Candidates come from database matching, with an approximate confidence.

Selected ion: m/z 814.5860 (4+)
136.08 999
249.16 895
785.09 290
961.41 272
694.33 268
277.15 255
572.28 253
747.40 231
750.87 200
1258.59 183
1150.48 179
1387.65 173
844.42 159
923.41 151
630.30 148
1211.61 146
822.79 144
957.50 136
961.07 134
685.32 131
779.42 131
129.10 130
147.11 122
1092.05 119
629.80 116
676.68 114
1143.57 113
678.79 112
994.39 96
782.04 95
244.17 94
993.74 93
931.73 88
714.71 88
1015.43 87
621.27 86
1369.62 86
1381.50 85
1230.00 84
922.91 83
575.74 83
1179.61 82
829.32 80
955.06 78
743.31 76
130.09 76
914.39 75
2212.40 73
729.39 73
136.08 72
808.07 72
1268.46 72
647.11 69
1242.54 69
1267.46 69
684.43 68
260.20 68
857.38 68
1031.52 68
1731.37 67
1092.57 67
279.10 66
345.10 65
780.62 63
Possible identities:
1. LYAQSHGYDDYDDNLEDGEIDERDS[+79.9663]LK | 85%
Mods: phosphorylation on S25
Molecular formula: C134H196N35O58P
Calculated monoisotopic mass: 3254.3201 Da
Precursor error: -1.6 ppm
Share of listed intensity explained: 59%
Peak assignments:
136.08 999 [imm(Y)]
249.16 895 [a2]
785.09 290 [unknown]
961.41 272 [unknown]
694.33 268 [y12-H3PO4^2]
277.15 255 [b2]
572.28 253 [y10-H3PO4^2]
747.40 231 [unknown]
750.87 200 [y13-H3PO4^2]
1258.59 183 [y11-H3PO4]
1150.48 179 [b10]
1387.65 173 [unknown]
844.42 159 [y7-H3PO4]
923.41 151 [y16-H3PO4^2 isotope]
630.30 148 [y11-H3PO4^2 isotope]
1211.61 146 [unknown]
822.79 144 [unknown]
957.50 136 [y8-H3PO4]
961.07 134 [unknown]
685.32 131 [unknown]
779.42 131 [unknown]
129.10 130 [y1-H2O]
147.11 122 [y1]
1092.05 119 [unknown]
629.80 116 [y11-H3PO4^2]
676.68 114 [unknown]
1143.57 113 [y10-H3PO4]
678.79 112 [y11^2]
994.39 96 [unknown]
782.04 95 [unknown]
244.17 94 [unknown]
993.74 93 [y25^3]
931.73 88 [unknown]
714.71 88 [unknown]
1015.43 87 [unknown]
621.27 86 [y10^2]
1369.62 86 [unknown]
1381.50 85 [unknown]
1230.00 84 [unknown]
922.91 83 [y16-H3PO4^2]
575.74 83 [b10^2]
1179.61 82 [unknown]
829.32 80 [b14^2]
955.06 78 [unknown]
743.31 76 [y12^2]
130.09 76 [y1-NH3]
914.39 75 [y15^2]
2212.40 73 [unknown]
729.39 73 [y6-H3PO4]
136.08 72 [unknown]
808.07 72 [unknown]
1268.46 72 [unknown]
647.11 69 [unknown]
1242.54 69 [unknown]
1267.46 69 [unknown]
684.43 68 [unknown]
260.20 68 [y2]
857.38 68 [unknown]
1031.52 68 [unknown]
1731.37 67 [unknown]
1092.57 67 [unknown]
279.10 66 [YD internal]
345.10 65 [DDN internal]
780.62 63 [unknown]

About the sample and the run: enzyme=trypsin. These are HCD spectra acquired on Orbitrap Exploris 480.